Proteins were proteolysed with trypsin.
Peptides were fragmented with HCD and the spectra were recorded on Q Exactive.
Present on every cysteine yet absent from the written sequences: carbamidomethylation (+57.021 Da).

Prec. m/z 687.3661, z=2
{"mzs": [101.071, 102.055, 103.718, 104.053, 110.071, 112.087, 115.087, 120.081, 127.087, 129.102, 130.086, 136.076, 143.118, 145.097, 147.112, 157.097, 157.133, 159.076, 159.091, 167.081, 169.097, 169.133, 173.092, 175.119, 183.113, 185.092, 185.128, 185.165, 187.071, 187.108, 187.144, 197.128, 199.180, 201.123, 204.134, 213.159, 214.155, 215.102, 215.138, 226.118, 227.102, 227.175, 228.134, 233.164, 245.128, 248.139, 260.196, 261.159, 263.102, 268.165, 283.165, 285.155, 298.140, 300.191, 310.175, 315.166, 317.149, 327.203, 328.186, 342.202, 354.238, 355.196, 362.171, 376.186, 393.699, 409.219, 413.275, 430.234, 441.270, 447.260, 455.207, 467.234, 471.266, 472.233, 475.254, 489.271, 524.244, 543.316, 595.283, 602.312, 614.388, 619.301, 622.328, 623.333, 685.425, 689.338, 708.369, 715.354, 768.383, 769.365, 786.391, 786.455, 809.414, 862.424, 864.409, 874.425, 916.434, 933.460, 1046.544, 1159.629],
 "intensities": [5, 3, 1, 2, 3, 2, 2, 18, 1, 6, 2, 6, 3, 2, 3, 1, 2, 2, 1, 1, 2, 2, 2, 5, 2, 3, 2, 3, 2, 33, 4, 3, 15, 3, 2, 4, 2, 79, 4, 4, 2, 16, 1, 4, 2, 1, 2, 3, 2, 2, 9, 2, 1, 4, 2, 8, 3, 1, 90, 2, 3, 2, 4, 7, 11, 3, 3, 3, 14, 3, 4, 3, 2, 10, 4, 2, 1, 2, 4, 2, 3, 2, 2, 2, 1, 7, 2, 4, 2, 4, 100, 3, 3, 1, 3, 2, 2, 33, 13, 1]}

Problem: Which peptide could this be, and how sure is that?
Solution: DVILFPSMRPQA
How sure: 0.98

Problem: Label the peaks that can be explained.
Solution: [(101.071, "imm Q"), (104.053, "imm M"), (112.087, "imm R-NH3"), (120.081, "imm F"), (157.097, "internal PS-CO"), (167.081, "internal PS-H2O"), (185.092, "internal PS"), (185.165, "internal VI-CO"), (187.108, "a2+"), (199.180, "internal IL-CO"), (213.159, "internal VI"), (215.102, "b2+"), (226.118, "internal PQ"), (227.175, "internal IL"), (233.164, "internal LF-CO"), (245.128, "internal FP"), (261.159, "internal LF"), (298.140, "y3-NH3+"), (300.191, "a3+"), (310.175, "b3-H2O+"), (315.166, "y3+"), (328.186, "b3+"), (393.699, "y7++"), (413.275, "a4+"), (441.270, "b4+"), (467.234, "y8++"), (471.266, "y4+"), (472.233, "internal PSMR"), (602.312, "y5+"), (689.338, "y6+"), (768.383, "y7-H2O+"), (769.365, "y7-NH3+"), (786.391, "y7+"), (916.434, "y8-NH3+"), (933.460, "y8+"), (1046.544, "y9+"), (1159.629, "y10+")]
Likely also present: ADESFKTDEIITLADFSR (3+, m/z 686.67): y1+ 175.119, b2+ 187.071, y3+ 409.219, y4+ 524.244, y5+ 595.283, y6+ 708.369, y7+ 809.414